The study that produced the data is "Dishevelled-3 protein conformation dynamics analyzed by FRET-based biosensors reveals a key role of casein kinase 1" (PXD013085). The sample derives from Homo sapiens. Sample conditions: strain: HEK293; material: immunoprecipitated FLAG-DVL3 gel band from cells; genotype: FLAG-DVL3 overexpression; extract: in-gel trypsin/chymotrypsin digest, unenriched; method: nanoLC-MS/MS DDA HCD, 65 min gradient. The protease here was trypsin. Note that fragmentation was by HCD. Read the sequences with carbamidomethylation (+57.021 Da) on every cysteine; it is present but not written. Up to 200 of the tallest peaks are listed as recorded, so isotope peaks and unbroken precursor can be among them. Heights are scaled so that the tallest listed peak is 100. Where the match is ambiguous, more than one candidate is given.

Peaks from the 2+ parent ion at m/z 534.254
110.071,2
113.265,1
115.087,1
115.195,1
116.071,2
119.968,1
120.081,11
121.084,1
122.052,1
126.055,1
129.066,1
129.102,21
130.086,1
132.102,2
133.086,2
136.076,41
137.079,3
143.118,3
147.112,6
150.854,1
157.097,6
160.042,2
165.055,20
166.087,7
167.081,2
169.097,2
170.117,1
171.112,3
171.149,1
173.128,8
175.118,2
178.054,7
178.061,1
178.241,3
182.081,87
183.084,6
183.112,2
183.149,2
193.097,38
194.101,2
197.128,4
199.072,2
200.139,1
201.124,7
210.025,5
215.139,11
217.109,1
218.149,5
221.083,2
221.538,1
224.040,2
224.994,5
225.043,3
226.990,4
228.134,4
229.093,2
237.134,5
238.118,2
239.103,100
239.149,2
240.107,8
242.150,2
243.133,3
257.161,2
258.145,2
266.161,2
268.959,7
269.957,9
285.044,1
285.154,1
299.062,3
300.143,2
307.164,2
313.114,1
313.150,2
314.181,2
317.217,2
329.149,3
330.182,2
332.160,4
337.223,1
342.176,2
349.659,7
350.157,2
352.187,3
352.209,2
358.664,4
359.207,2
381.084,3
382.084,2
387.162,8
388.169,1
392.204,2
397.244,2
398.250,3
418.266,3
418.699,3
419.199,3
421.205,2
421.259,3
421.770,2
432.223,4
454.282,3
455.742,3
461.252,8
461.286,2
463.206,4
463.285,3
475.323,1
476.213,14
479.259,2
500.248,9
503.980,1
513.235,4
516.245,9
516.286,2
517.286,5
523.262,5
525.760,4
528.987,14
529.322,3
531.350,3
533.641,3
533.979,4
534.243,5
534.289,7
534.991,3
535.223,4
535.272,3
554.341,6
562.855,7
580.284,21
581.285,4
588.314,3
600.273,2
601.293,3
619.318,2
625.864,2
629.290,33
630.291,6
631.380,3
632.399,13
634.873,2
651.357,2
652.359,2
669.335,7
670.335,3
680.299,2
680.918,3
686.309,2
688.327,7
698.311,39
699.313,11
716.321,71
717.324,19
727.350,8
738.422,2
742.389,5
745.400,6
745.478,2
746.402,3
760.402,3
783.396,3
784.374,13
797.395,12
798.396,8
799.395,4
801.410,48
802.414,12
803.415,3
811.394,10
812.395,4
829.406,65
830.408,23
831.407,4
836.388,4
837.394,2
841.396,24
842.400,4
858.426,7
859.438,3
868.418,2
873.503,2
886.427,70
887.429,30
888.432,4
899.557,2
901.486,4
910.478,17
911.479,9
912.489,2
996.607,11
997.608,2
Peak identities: y1 at 182.081 | y2 at 239.103 | y3 at 352.187 | b3 at 387.162 | b4 at 500.248 | b5 at 629.290 | b6 at 716.321 | b6(2+) at 358.664 | b7 at 829.406 | b8 at 886.427 | y4-H2O at 421.205 | b6-H2O at 698.311 | b6-H2O(2+) at 349.659 | b7-H2O at 811.394 | b8-H2O at 868.418 | a5 at 601.293 | a6 at 688.327 | a7 at 801.410 | a8 at 858.426 | int. LG-CO at 143.118 | int. LG at 171.112 | int. SL-CO at 173.128 | int. SL-H2O at 183.112 | int. SL at 201.124 | int. LE-CO at 215.139 | int. LE at 243.133 | int. SLG at 258.145 | imm(Y) at 136.076 | imm(Y)+i at 137.079 | y1+i at 183.084 | y2+i at 240.107 | b6-H2O(2+)+i at 350.157 | b3+i at 388.169 | b5+i at 630.291 | b6-H2O+i at 699.313 | b6+i at 717.324 | a7+i at 802.414 | a7+2i at 803.415 | b7-H2O+i at 812.395 | b7+i at 830.408 | b7+2i at 831.407 | b8+i at 887.429 | b8+2i at 888.432
Peptide matches:
1. RDDLESLGY (confidence 99%)
Mods: none; Calculated mass: 1066.4931 Da; Bonds covered: 6 of 8; Stretches of unproven order: R1-D3